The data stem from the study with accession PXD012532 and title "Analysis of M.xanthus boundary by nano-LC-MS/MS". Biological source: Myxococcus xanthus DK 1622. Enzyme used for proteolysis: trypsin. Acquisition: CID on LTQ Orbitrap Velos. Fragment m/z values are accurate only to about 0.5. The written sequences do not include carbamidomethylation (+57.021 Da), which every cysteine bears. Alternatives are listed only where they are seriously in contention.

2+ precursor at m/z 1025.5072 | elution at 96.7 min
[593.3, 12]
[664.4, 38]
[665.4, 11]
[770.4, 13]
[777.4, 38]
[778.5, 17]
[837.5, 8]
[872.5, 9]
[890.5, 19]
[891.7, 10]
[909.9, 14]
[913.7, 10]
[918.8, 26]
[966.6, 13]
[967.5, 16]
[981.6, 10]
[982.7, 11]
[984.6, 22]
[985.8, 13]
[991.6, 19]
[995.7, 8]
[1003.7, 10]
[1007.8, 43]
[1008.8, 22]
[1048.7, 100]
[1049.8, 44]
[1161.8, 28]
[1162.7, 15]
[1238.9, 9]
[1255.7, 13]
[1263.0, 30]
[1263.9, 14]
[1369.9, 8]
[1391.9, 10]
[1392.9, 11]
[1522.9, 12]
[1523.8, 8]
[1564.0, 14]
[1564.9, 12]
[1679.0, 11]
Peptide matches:
- TISANGDETIGTIIADAMEK (prob. 0.99)
PTMs: none
Chemical formula: C85H144N22O34S
Calculated monoisotopic mass: 2048.9936 Da
Mass error: +3.0 ppm
Cleavages seen: 11 of 19
Neutral mass: 2049.000 Da
Peptide ends: one end was not made by the enzyme
Marked peaks:
[593.3, 12] (y5)
[664.4, 38] (y6)
[665.4, 11] (y6 iso1)
[770.4, 13] (b8-H2O)
[777.4, 38] (y7)
[778.5, 17] (y7 iso1)
[837.5, 8] (?)
[872.5, 9] (b9-NH3 or y8-H2O)
[890.5, 19] (y8)
[891.7, 10] (y8 iso1)
[909.9, 14] (?)
[913.7, 10] (?)
[918.8, 26] (y18++)
[966.6, 13] (?)
[967.5, 16] (?)
[981.6, 10] (?)
[982.7, 11] (?)
[984.6, 22] (b10-H2O)
[985.8, 13] (?)
[991.6, 19] (y9)
[995.7, 8] (?)
[1003.7, 10] (?)
[1007.8, 43] (?)
[1008.8, 22] (?)
[1048.7, 100] (y10)
[1049.8, 44] (y10 iso1)
[1161.8, 28] (y11)
[1162.7, 15] (y11 iso1)
[1238.9, 9] (?)
[1255.7, 13] (b13-H2O)
[1263.0, 30] (y12)
[1263.9, 14] (y12 iso1)
[1369.9, 8] (?)
[1391.9, 10] (y13)
[1392.9, 11] (y13 iso1)
[1522.9, 12] (?)
[1523.8, 8] (?)
[1564.0, 14] (y15)
[1564.9, 12] (y15 iso1)
[1679.0, 11] (?)